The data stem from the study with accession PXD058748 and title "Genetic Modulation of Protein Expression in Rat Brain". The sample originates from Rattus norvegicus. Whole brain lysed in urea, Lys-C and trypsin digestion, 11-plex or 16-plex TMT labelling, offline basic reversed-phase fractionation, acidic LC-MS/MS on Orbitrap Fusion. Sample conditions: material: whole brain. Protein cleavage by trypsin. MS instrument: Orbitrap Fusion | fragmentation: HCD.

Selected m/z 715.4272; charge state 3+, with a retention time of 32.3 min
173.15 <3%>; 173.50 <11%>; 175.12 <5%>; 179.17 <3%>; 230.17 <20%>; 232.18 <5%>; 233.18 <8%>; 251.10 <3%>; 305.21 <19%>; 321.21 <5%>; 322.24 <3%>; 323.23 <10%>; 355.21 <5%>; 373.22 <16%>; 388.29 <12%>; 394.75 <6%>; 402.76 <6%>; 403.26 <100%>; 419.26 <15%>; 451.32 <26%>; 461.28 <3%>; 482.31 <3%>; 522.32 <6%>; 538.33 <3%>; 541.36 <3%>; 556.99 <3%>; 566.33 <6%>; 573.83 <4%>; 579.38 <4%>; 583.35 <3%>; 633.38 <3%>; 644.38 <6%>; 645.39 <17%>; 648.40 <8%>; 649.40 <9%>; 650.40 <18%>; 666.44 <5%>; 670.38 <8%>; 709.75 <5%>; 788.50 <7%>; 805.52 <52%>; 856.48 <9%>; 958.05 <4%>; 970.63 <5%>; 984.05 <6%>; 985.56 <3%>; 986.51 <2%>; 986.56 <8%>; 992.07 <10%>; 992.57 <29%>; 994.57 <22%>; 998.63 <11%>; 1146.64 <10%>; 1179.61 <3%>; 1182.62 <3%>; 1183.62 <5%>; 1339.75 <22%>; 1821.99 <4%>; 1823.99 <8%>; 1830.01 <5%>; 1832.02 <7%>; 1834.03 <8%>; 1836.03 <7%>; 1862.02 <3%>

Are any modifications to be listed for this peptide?
Yes, the peptide is modified: a TMTpro tag on the N-terminus, a TMTpro tag on K3 and a TMTpro tag on K10.

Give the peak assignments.
y1+ +K(tmtpro) = 451.32; y4+ +PTR = 805.52; y4++ = 403.26; y7+ +PED = 1146.64; y7++ = 573.83; b1+ +(tmtpro)-N = 419.26; b2+ +F = 566.33; b3+ +K(tmtpro) = 998.63; b6+ +PED = 1339.75; b6++ = 670.38; y4-NH3+ = 788.50; y4-NH3++ = 394.75; a2+ = 538.33; a3+ = 970.63; precursor-NH3+++ = 709.75; int. PTR = 355.21; whole tag = 305.21

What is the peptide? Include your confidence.
  (tmtpro)-NFK(tmtpro)PEDPTRK(tmtpro) [99%]

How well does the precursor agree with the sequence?
The calculated m/z comes out at 715.4263, for an error of +1.2 ppm.

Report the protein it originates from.
Dynamin-3 (Dnm3, Q08877), residues 316 to 325.

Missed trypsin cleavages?
1 left uncut: after R9.

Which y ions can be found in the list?
y1, y4 and y7.